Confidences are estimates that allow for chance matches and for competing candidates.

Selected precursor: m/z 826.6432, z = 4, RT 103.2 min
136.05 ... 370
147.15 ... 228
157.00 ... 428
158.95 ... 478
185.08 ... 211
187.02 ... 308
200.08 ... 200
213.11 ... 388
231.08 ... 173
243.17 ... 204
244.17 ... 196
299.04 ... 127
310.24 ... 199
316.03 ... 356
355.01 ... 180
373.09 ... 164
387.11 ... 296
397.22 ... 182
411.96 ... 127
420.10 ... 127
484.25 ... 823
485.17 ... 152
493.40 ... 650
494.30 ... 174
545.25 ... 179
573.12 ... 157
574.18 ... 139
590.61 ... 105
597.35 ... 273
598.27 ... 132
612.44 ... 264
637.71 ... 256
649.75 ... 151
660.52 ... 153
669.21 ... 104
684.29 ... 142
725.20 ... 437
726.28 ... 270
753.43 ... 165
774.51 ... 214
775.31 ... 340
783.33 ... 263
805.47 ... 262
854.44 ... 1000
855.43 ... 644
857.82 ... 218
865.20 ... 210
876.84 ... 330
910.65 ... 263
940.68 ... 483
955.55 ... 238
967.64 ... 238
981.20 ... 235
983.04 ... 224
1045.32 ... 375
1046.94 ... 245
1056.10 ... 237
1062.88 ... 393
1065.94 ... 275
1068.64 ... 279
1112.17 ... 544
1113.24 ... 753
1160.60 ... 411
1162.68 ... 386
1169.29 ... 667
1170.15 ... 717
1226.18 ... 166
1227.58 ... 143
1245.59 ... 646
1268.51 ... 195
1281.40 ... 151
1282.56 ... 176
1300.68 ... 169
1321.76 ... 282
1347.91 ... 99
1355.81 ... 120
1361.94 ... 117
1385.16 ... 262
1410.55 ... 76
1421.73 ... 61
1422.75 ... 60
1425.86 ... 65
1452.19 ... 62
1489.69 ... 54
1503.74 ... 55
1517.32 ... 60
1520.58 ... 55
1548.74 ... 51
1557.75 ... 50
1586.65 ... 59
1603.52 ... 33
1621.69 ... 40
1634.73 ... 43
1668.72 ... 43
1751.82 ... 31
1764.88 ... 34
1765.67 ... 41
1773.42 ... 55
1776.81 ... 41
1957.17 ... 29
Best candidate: DAEAWFN[Deamidated]EKSKELTTEIDNNIEQISSYK
Estimated confidence: 80%
Labelled peaks: 136.05 is Y immonium, 147.15 is y(1)+, 187.02 is b(2)+, 299.04 is y(5)++ or b(3)-NH3+, 310.24 is y(2)+, 316.03 is b(3)+, 387.11 is b(4)+, 397.22 is y(3)+, 484.25 is y(4)+, 485.17 is y(4)+ 13C, 573.12 is b(5)+, 590.61 is b(10)++, 597.35 is y(5)+, 598.27 is y(5)+ 13C, 725.20 is y(6)+, 775.31 is b(13)++, 854.44 is y(7)+, 855.43 is y(7)+ 13C, 876.84 is b(15)++, 940.68 is b(16)++ or b(24)+++, 967.64 is y(8)+, 1062.88 is y(18)++, 1112.17 is b(19)++, 1169.29 is b(20)++, 1281.40 is b(22)-H2O++ or b(22)-NH3++, 1410.55 is b(24)++, 1751.82 is b(15)+

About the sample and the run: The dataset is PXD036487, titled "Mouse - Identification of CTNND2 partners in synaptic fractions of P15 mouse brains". Biological source: Mus musculus. The sample: strain: Swiss; material: brain synaptic membrane fraction; time: postnatal day 15. Digestion was done with trypsin. Precursors were fragmented using HCD; instrument: Orbitrap Fusion. Fragment masses are of low resolution, good to about 0.5 m/z.